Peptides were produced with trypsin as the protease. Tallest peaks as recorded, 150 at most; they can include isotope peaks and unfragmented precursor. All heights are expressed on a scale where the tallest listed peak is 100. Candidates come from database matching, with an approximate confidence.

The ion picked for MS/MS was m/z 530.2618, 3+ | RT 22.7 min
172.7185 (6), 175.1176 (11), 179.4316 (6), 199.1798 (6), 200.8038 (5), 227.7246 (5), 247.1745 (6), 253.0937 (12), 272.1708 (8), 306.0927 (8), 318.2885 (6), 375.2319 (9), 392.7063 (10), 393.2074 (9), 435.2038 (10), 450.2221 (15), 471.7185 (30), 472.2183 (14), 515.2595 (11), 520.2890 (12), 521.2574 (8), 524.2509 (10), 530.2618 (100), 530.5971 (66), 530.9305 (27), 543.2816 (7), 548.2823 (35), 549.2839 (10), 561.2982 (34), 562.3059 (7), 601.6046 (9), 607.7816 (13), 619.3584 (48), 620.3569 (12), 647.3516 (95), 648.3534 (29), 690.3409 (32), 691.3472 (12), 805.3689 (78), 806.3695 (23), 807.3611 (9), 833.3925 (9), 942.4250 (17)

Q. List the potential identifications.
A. RDYLVHDEGEISR
How sure: near certain, 99%

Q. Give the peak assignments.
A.
y1 175.1176
internal HD 253.0937
y3 375.2319
b6^2+ 392.7063
b6^2+ isotope 393.2074
b3 435.2038
b7^2+ 450.2221
y8^2+ 471.7185
y8^2+ isotope 472.2183
a4 520.2890
y9^2+ 521.2574
parent-H2O^3+ 524.2509
parent^3+ 530.2618
parent^3+ isotope 530.5971
parent^3+ 2nd isotope 530.9305
y5-H2O 543.2816
b4 548.2823
b4 isotope 549.2839
y5 561.2982
y5 isotope 562.3059
b10^2+ 607.7816
a5 619.3584
a5 isotope 620.3569
b5 647.3516
b5 isotope 648.3534
y6 690.3409
y6 isotope 691.3472
y7 805.3689
y7 isotope 806.3695
y8 942.4250

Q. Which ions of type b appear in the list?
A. b3, b4, b5, b6, b7 and b10.

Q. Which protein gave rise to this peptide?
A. Small ribosomal subunit protein uS17m (MRPS17, Q03246), residues 41 to 53.